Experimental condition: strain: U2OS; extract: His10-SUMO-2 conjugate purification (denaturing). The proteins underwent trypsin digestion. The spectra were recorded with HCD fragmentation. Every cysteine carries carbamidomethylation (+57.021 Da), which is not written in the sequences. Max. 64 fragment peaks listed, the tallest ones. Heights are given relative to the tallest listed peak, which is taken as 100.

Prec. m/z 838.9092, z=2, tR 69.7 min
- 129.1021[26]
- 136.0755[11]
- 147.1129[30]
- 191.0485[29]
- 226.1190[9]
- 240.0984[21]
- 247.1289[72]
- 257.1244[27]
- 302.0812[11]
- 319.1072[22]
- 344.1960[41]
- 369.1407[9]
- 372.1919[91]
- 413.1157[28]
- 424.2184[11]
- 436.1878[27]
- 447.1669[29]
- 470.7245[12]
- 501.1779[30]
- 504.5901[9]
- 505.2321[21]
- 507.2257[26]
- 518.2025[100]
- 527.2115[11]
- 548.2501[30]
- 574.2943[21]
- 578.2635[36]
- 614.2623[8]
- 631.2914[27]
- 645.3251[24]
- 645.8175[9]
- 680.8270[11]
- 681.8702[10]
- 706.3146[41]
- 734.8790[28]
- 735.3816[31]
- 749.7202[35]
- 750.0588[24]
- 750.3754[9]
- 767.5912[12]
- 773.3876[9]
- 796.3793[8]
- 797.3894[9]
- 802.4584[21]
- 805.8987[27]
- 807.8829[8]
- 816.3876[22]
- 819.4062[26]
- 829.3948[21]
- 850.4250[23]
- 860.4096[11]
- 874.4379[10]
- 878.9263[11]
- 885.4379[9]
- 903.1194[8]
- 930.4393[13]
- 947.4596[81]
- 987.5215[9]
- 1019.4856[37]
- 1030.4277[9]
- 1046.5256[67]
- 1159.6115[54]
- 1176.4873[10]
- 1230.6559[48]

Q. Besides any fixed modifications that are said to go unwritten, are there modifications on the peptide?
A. Yes, it is modified: carbamylation on the N-terminus and oxidation on M1.

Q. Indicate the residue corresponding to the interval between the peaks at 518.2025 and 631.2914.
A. The interval measures 113.0889 and matches leucine or isoleucine (L/I), residue mass 113.0841.

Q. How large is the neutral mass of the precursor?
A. 1675.804 Da; that is (m/z − 1.00728) times 2.

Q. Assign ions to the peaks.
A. 147.1129: y1 +K, 436.1878: y3 +CE, 507.2257: y4 +A, 578.2635: y5 +A, 706.3146: y6 +Q, 819.4062: y7 +L, 947.4596: y8 +Q, 1046.5256: y9 +V, 1159.6115: y10 +L, 1230.6559: y11 +A, 191.0485: b1 +(+43.01)-M(+15.99), 319.1072: b2 +Q, 447.1669: b3 +Q, 518.2025: b4 +A, 631.2914: b5 +L, 129.1021: y1-H2O, 930.4393: y8-NH3, 734.8790: y13-H2O 2+, 735.3816: y13-NH3 2+, 302.0812: b2-NH3, 501.1779: b4-NH3, 614.2623: b5-NH3, 257.1244: int(QQ)

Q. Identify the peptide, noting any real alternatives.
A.
1. (+43.01)-M(+15.99)QQALVQLQAACEK, almost certain, 99%